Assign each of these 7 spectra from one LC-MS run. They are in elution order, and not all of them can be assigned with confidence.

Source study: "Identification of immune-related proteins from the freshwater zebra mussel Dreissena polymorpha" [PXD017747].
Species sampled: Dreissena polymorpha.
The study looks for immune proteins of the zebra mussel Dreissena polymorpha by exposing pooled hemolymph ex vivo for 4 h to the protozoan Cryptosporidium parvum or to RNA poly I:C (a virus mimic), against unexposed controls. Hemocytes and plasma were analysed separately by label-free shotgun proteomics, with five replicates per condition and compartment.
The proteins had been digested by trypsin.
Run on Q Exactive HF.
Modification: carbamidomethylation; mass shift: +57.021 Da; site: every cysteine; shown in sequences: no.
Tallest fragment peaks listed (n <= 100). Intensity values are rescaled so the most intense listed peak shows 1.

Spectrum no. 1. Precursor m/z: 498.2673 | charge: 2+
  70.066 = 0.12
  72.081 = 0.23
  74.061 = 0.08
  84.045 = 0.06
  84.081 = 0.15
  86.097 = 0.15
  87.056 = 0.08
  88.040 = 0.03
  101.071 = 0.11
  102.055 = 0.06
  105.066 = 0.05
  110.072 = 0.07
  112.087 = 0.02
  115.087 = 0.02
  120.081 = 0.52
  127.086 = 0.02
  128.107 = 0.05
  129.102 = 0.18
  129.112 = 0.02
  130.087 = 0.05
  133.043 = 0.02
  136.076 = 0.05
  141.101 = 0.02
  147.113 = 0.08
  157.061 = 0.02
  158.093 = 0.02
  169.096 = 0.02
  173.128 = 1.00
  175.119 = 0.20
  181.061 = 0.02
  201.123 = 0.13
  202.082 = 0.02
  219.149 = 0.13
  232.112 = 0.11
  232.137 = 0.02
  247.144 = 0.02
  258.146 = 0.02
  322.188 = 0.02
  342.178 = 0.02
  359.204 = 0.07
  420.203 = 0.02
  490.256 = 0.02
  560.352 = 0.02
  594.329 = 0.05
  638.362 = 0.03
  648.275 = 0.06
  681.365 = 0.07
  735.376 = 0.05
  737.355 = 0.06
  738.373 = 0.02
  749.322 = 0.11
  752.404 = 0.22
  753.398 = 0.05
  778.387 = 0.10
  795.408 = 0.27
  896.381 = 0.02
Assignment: TVNSTK[Carbamyl]FR
Est. probability: 90%
Modifications: carbamylation on K6 | Calculated monoisotopic mass: 994.5196 Da | Precursor error: +0.5 ppm | Explained intensity: 54%
Explained peaks: y1 = 175.119; y2 = 322.188; y4 = 594.329; y5 = 681.365; y6 = 795.408; b2 = 201.123; y1-NH3 = 158.093; y6-NH3 = 778.387; a1 = 74.061; a2 = 173.128; internal NS = 202.082; imm V = 72.081; imm N = 87.056; imm R-NH3 = 112.087; imm F = 120.081; imm R = 129.112

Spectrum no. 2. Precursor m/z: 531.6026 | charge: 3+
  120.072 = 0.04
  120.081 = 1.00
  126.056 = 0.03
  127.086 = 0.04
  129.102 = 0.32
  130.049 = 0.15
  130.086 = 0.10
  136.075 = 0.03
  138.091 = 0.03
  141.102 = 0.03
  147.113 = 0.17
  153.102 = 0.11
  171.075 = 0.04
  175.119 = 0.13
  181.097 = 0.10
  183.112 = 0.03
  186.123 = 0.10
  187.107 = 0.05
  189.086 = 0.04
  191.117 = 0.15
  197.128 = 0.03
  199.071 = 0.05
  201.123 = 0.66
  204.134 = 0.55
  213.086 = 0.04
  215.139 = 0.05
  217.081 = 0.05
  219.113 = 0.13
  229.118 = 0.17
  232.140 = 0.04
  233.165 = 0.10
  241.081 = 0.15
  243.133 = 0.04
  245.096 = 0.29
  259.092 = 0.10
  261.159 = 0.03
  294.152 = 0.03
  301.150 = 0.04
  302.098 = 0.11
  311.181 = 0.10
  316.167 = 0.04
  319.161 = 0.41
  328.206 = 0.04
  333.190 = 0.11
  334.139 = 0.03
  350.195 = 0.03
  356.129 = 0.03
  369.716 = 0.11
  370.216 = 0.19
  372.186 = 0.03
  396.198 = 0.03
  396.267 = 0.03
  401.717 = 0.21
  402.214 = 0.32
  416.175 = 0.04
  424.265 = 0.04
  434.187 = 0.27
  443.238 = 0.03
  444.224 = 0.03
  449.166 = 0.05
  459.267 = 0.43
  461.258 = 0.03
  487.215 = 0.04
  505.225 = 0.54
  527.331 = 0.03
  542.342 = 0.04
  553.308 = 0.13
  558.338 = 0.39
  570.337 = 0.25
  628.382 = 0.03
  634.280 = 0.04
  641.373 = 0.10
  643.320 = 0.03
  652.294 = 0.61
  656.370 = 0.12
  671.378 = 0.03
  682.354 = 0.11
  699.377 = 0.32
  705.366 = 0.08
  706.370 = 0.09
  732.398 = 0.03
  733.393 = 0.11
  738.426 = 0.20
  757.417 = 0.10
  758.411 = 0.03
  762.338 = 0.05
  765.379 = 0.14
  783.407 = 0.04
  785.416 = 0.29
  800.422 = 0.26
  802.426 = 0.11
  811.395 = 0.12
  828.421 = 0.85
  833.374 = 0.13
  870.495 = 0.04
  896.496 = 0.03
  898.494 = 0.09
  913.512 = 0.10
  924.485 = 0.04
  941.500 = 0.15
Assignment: K[Carbamyl]RIEEELFADDGK
Est. probability: 85%
Other contenders: none of these (confidence 15%)
Modifications: carbamylation on K1 | Calculated monoisotopic mass: 1591.7842 Da | Precursor error: +1.1 ppm | Explained intensity: 57%
Explained peaks: y1 = 147.113; y2 = 204.134; y3 = 319.161; y4 = 434.187; y5 = 505.225; y6 = 652.294; y7 = 765.379; b2 = 328.206; b4 = 570.337; b5 = 699.377; b5^2 = 350.195; b6 = 828.421; b7 = 941.500; y1-H2O = 129.102; y1-NH3 = 130.086; y2-H2O = 186.123; y2-NH3 = 187.107; y3-H2O = 301.150; y4-H2O = 416.175; y5-H2O = 487.215; y6-H2O = 634.280; b2-NH3 = 311.181; b3-NH3 = 424.265; b4-NH3 = 553.308; b5-NH3 = 682.354; b6-NH3 = 811.395; b7-NH3 = 924.485; a4 = 542.342; a6 = 800.422; a7 = 913.512; internal FA-CO = 191.117; internal IE-CO = 215.139; internal FA = 219.113; internal LF-CO = 233.165; internal EE-H2O = 241.081; internal IE = 243.133; internal EE = 259.092; internal LF = 261.159; internal ADD = 302.098; internal FAD = 334.139; internal FADD = 449.166; imm F = 120.081

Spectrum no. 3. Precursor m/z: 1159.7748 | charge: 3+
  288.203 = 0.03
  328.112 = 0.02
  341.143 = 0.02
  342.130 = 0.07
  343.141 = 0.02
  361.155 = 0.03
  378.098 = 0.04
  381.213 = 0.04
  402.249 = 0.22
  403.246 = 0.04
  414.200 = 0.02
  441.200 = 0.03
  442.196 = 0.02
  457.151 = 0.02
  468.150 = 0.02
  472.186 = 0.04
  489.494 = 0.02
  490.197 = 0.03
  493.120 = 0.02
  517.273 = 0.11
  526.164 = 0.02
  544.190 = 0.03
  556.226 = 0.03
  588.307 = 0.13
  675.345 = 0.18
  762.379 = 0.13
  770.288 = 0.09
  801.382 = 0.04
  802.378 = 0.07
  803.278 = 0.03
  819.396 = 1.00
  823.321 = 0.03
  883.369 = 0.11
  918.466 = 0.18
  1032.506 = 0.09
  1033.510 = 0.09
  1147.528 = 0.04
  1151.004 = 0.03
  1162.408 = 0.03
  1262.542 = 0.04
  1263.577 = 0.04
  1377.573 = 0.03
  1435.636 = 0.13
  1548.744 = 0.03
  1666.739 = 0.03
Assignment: AGMTETDDPDEVDDVYDDN[Deamidated]DDDDVGSSADNLR at M+1
Est. probability: 75%
Other contenders: AGMTETDDPDEVDDVYDDNDDDDVGSSADNLR at M+2 (confidence 15%)
The 1 Da shift has two readings: isotope or deamidation.
Explained peaks, taking the likeliest candidate: y2 = 288.203; y3 = 402.249; y4 = 517.273; y5 = 588.307; y6 = 675.345; y7 = 762.379; y8 = 819.396; y9 = 918.466; b4 = 361.155; b5 = 490.197; b11 = 1162.408; y8-H2O = 801.382; y8-NH3 = 802.378; b4-H2O = 343.141; b5-H2O = 472.186; b8-H2O = 803.278; internal DDP = 328.112; internal PDE = 342.130; internal ADNL = 414.200; internal PDEV = 441.200; internal PDEVD = 556.226

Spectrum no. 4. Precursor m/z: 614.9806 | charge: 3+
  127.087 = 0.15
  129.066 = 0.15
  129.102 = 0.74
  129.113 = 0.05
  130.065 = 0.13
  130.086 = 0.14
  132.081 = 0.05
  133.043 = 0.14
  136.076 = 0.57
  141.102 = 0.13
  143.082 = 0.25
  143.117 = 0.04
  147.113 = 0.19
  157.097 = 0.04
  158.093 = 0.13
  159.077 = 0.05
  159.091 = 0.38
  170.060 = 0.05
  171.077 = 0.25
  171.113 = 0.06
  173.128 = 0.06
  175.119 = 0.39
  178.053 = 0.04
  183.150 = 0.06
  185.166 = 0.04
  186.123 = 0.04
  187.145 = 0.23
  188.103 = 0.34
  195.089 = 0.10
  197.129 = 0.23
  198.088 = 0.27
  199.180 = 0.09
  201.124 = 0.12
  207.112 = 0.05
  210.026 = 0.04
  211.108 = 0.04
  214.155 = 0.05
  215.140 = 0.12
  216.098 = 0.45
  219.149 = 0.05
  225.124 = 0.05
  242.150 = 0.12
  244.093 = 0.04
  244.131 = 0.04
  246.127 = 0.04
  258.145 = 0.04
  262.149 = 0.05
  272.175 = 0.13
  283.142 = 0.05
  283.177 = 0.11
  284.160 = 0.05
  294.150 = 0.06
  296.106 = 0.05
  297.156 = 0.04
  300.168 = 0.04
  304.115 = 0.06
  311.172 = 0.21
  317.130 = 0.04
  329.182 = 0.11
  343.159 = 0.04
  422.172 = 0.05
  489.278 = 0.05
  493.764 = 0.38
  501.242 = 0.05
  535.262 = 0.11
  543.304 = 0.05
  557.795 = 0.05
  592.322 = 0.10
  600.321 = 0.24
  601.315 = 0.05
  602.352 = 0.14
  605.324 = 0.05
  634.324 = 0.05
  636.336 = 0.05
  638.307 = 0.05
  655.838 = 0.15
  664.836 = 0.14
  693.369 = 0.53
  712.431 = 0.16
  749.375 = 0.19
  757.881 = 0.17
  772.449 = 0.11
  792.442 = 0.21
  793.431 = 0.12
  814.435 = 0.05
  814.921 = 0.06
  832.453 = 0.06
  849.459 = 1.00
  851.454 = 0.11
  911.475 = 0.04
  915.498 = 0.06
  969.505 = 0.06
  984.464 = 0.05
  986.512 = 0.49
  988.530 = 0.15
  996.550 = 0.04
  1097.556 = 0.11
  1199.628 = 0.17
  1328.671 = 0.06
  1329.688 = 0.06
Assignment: NTLWEGGVHGVGFVQSR
Est. probability: 75%
Other contenders: none of these (confidence 25%)
Explained peaks: y1 = 175.119; y2 = 262.149; y4 = 489.278; y5 = 636.336; y6 = 693.369; y7 = 792.442; y8 = 849.459; y9 = 986.512; y9^2 = 493.764; y10^2 = 543.304; y12 = 1199.628; y12^2 = 600.321; y13 = 1328.671; y13^2 = 664.836; y14^2 = 757.881; y15^2 = 814.435; b2 = 216.098; b3 = 329.182; y1-NH3 = 158.093; y9-NH3 = 969.505; y13-H2O^2 = 655.838; y14-NH3^2 = 749.375; b2-H2O = 198.088; b3-H2O = 311.172; a2 = 188.103; internal GV-CO = 129.102; internal GV = 157.097; internal TL-CO = 187.145; internal HG = 195.089; internal TL-H2O = 197.129; internal TL = 215.140; internal EGG = 244.093; internal EGGV = 343.159; imm R = 129.113; imm W = 159.091

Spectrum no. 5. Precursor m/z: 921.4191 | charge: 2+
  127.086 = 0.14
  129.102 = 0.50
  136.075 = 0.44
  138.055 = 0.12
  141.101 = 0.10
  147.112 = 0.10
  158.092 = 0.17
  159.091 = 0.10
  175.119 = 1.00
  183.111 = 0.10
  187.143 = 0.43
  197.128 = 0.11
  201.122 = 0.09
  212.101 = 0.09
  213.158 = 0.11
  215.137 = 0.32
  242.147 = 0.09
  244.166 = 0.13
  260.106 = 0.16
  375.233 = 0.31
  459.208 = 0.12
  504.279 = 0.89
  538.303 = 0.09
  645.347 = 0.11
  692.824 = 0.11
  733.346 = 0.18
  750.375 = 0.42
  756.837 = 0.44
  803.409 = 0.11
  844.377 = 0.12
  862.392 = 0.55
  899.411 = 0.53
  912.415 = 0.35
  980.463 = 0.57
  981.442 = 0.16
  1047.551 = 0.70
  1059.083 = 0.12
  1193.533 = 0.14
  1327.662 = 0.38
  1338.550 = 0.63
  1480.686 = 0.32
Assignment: TIDEIASIDENDESLR with a sodium ion in place of a proton (+21.982 Da); the site is not settled
Est. probability: 90%
Explained peaks: y1 = 175.119; y3 = 375.233; y4 = 504.279; y6 = 733.346; y7 = 862.392; y13^2 = 756.837; b2 = 215.137; b4 = 459.208; b9 = 980.463; b12 = 1338.550; y1-NH3 = 158.092; y7-H2O = 844.377; b2-H2O = 197.128; a2 = 187.143; prec-H2O^2 = 912.415; internal SI-H2O = 183.111; internal SI = 201.122

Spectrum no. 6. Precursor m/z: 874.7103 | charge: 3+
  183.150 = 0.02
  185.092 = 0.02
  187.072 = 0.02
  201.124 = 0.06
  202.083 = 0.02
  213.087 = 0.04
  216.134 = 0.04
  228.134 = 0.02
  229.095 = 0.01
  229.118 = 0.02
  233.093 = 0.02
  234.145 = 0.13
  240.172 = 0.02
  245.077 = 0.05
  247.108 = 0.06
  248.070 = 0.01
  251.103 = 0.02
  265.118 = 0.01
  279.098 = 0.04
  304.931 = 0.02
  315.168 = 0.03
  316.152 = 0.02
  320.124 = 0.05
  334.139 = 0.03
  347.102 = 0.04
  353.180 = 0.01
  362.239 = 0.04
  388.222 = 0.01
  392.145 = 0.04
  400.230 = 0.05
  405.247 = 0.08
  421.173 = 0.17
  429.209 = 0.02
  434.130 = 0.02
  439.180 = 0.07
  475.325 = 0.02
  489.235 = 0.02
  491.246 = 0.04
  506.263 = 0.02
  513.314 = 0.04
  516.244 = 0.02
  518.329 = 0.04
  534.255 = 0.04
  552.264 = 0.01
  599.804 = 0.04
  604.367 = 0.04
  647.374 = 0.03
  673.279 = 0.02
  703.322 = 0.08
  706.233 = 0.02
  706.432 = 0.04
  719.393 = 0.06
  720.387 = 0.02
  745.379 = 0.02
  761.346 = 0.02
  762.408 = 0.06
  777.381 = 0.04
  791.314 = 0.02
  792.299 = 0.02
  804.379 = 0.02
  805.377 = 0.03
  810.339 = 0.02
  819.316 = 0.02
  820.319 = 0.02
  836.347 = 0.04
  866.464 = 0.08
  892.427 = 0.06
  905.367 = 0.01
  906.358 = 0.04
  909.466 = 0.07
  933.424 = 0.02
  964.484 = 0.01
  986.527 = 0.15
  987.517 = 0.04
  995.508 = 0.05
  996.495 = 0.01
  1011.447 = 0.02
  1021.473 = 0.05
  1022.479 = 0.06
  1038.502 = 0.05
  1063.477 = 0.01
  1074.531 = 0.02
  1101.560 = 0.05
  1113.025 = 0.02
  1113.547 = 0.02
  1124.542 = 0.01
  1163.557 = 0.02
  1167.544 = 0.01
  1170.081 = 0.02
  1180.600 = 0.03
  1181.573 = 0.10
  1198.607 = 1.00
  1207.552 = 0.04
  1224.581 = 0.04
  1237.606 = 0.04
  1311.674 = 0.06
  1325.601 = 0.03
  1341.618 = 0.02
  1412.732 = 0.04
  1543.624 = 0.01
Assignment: YDESNNLSLDSCGEEFDELK[Carbamyl]SK
Est. probability: 70%
Other contenders: none of these (confidence 30%)
Explained peaks: y2 = 234.145; y3 = 405.247; y4 = 518.329; y5 = 647.374; y6 = 762.408; y7 = 909.466; y8 = 1038.502; y9 = 1167.544; y10 = 1224.581; b2 = 279.098; b7 = 836.347; y2-H2O = 216.134; y3-NH3 = 388.222; y6-NH3 = 745.379; y7-NH3 = 892.427; y8-NH3 = 1021.473; y10-NH3 = 1207.552; b6-NH3 = 706.233; b7-NH3 = 819.316; b8-H2O = 905.367; b8-NH3 = 906.358; a2 = 251.103; internal NLS = 315.168; internal SLD = 316.152; internal CGE = 347.102; internal EFD = 392.145; internal SNNL = 429.209; y8-NH3 13C = 1022.479

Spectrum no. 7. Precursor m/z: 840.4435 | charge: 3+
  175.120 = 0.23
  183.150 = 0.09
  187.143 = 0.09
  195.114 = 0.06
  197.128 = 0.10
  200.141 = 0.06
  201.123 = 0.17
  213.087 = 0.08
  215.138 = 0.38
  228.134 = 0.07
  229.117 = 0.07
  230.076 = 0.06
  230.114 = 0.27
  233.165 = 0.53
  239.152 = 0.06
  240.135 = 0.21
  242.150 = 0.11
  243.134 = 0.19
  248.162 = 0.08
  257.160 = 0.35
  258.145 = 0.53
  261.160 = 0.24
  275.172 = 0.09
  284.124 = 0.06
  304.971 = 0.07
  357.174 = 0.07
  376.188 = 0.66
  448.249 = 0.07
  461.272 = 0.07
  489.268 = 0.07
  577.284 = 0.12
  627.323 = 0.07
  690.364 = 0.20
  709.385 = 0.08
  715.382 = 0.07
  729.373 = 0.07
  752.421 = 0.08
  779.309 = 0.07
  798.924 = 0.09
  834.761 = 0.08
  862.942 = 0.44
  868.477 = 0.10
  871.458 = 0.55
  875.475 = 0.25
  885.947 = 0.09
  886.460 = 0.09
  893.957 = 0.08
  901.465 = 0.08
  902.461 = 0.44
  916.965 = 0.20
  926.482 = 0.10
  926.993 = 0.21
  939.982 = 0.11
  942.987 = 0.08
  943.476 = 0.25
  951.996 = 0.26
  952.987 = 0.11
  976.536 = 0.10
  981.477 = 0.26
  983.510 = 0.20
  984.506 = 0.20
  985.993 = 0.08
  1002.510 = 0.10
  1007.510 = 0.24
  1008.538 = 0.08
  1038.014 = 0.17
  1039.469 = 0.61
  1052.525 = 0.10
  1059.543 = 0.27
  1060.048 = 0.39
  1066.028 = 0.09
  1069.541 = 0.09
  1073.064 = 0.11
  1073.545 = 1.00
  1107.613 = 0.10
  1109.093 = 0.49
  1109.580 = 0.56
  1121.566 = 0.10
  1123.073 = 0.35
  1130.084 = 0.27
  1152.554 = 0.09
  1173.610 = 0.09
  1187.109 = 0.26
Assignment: FLDLQVGEDLPQAIRDELAVQK and a sodium ion in place of a proton (+21.982 Da), position not fixed by the fragments
Est. probability: 90%
Explained peaks: y2 = 275.172; y17^2 = 951.996; y19^3 = 715.382; y20^2 = 1130.084; b2 = 261.160; b3 = 376.188; b4 = 489.268; b8 = 902.461; b9 = 1039.469; b10 = 1152.554; b16^2 = 916.965; b17^2 = 981.477; b18^2 = 1038.014; b19^2 = 1073.545; b20^2 = 1123.073; b21^2 = 1187.109; y2-H2O = 257.160; y2-NH3 = 258.145; y16-NH3^2 = 893.957; y17-H2O^2 = 942.987; y17-NH3^2 = 943.476; y18-NH3^2 = 1007.510; y20-NH3^2 = 1121.566; a2 = 233.165; a4 = 461.272; prec-NH3^3 = 834.761; internal QV-CO = 200.141; internal LD-CO = 201.123; internal EL-CO = 215.138; internal QV = 228.134; internal LD = 229.117; internal LQ = 242.150; internal EL = 243.134; internal DLQ = 357.174